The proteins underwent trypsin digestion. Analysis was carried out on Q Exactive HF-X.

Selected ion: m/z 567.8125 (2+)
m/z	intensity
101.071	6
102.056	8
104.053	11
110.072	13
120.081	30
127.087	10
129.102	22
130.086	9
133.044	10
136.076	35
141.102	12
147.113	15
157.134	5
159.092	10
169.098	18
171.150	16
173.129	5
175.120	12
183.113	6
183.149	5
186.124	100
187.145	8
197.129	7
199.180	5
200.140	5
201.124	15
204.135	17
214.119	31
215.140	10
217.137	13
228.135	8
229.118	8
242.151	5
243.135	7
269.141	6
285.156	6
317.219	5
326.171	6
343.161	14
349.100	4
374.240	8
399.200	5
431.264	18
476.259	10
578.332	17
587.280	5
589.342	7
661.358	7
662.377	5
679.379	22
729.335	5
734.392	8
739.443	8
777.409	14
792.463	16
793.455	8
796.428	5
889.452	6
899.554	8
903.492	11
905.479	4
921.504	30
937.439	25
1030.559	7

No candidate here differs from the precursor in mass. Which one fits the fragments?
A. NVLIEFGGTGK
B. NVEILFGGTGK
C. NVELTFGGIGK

NVELTFGGIGK, labeled C.

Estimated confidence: 99%
Peak labels:
| m/z | ion |
|---|---|
| 102.056 | imm. E |
| 120.081 | imm. F |
| 129.102 | y1-H2O |
| 130.086 | y1-NH3 |
| 147.113 | y1 |
| 186.124 | a2 |
| 187.145 | internal LT-CO |
| 197.129 | internal LT-H2O |
| 201.124 | internal VE-CO |
| 204.135 | y2 |
| 214.119 | b2 |
| 215.140 | internal LT |
| 228.135 | internal GGI |
| 229.118 | internal VE |
| 243.135 | internal EL |
| 285.156 | internal GGIG |
| 317.219 | y3 |
| 343.161 | b3 |
| 374.240 | y4 |
| 431.264 | y5 |
| 578.332 | y6 |
| 679.379 | y7 |
| 792.463 | y8 |
| 903.492 | y9-H2O |
| 921.504 | y9 |